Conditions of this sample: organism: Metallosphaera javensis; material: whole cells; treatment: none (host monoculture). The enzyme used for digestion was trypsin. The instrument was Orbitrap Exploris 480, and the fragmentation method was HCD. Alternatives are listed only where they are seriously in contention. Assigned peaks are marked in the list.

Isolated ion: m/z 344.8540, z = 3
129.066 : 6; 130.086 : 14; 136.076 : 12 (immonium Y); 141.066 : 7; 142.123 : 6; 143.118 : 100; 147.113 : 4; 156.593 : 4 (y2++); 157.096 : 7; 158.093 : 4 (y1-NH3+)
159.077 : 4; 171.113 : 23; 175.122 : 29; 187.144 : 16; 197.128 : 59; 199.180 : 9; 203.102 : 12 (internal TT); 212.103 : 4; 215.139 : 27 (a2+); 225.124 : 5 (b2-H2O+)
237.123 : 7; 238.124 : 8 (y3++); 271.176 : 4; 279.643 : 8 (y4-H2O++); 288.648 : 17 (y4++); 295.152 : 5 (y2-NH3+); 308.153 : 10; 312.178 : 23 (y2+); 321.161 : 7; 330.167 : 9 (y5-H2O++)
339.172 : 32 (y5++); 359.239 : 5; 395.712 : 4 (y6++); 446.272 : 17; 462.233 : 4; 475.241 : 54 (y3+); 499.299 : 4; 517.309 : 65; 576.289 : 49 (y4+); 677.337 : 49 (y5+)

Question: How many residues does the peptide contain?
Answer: 8 residues.

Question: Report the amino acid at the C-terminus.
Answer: Arginine, R.

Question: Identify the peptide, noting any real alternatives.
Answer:
1. ELITTYHR	99%

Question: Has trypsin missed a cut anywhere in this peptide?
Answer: None present.

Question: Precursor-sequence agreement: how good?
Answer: We calculate m/z 344.8539, so the error is +0.2 ppm.